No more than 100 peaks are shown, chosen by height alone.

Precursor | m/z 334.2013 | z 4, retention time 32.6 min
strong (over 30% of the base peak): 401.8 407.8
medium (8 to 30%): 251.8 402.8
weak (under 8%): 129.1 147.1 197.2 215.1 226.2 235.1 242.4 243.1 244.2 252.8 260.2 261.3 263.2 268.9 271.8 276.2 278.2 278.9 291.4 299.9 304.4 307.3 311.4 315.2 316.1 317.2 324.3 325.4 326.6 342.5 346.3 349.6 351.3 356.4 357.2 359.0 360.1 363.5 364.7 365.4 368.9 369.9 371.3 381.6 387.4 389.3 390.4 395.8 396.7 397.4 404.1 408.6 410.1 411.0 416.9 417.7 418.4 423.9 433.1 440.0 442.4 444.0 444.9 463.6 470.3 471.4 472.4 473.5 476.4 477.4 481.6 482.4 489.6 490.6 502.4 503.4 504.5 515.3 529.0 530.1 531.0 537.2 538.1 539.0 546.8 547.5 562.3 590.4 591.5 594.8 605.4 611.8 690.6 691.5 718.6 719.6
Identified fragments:
260.2  y(2)
502.4  y(4)
251.8  y(4)++
368.9  y(6)++
489.6  y(8)++
364.7  y(9)+++
243.1  b(2)
416.9  b(7)++
401.8  y(10)-H2O+++
407.8  y(10)+++ or b(7)-H2O++
503.4  y(4) isotope
Call: IENIKPHLELK (confidence 99%)
Calculated monoisotopic mass: 1332.7765 Da; Precursor error: -0.3 ppm; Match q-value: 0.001; From protein: Small ribosomal subunit protein uS7 (rpsG, Q8VMU1); Cleavage: one end was not made by the enzyme

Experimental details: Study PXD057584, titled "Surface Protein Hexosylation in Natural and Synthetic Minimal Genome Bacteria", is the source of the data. Organisms in this study: Mycoplasmoides genitalium G37 and Mycoplasma mycoides subsp. capri str. GM12. Experimental condition: strain: JCVI-Syn3A; material: membrane-enriched cell fraction; genotype: synthetic minimal genome; medium: SP4 medium with 3 mg/mL maltose; time: stationary phase; extract: trypsin/Lys-C digest, C18 cleanup. Proteins were cut into peptides with trypsin. Spectra from LTQ Orbitrap Velos Pro. MS2 resolution: low (0.5 m/z tolerance).